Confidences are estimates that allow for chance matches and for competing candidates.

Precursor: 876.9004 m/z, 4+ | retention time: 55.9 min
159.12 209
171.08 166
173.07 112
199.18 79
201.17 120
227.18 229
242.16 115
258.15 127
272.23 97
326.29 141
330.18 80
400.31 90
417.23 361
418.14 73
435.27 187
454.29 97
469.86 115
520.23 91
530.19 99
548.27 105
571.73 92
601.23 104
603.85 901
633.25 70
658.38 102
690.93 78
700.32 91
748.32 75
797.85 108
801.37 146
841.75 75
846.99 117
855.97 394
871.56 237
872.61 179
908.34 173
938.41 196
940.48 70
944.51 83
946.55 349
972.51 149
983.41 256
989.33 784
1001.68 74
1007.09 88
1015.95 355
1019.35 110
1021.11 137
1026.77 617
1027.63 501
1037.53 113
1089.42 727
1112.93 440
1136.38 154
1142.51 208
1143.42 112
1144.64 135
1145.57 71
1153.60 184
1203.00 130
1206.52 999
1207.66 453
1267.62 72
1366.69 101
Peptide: VAAWLQDSEEMDRC[+57.0215]AEDLAHC[+57.0215]QSNLVELSK
ID confidence: 60%
Could also be: something unlisted, 40%
Observed mass: 3503.572 Da
Assignments: imm W at 159.12; b_2 at 171.08; b_3 at 242.16; y_3-NH3 at 330.18; a_4 at 400.31; b_8 or y_8-H2O at 871.56; b_16^2 at 946.55; a_9 at 972.51; y_26^3 at 1026.77

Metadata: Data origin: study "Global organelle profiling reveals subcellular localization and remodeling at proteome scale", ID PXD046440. Species in the dataset: Homo sapiens and Human coronavirus OC43. The protease here was trypsin. Spectra were recorded on Orbitrap Fusion Lumos using HCD fragmentation. Low-resolution MS/MS; allow 0.5 m/z on fragment masses.